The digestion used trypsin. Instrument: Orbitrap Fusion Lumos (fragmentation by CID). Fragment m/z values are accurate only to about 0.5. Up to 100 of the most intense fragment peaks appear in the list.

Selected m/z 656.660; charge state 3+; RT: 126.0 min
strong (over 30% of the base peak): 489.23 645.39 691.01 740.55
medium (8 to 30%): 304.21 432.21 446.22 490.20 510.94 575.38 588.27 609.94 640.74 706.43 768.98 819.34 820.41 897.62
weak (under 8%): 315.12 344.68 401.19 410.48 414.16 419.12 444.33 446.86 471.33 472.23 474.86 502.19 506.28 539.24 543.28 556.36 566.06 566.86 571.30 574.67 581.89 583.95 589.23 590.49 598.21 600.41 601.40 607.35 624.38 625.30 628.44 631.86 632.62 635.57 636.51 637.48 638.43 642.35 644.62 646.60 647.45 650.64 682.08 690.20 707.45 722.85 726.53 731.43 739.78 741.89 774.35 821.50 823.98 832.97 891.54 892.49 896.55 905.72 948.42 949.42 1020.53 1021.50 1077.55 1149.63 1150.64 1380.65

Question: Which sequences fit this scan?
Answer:
#1 (tmt)-LYTVNAEEC(cam)AVGQER (confidence 0.99)

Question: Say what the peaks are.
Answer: 304.21 -> y2 | 414.16 -> y3-H2O | 432.21 -> y3 | 446.22 -> b6++ | 472.23 -> y4-NH3 | 474.86 -> y8++ | 489.23 -> y4 | 490.20 -> y4 M+1 | 510.94 -> b7++ | 574.67 -> y10++ | 588.27 -> y5 | 589.23 -> y5 M+1 | 631.86 -> y11++ | 691.01 -> b10++ | 706.43 -> b4 | 707.45 -> b4 M+1 | 731.43 -> b11-H2O++ | 740.55 -> b11++ | 768.98 -> b12++ | 819.34 -> y7 | 832.97 -> b13++ | 891.54 -> b6 | 892.49 -> b6 M+1 | 897.62 -> b14++ | 948.42 -> y8 | 949.42 -> y8 M+1 | 1020.53 -> b7 | 1021.50 -> b7 M+1 | 1077.55 -> y9 | 1149.63 -> b8 | 1150.64 -> b8 M+1 | 1380.65 -> b10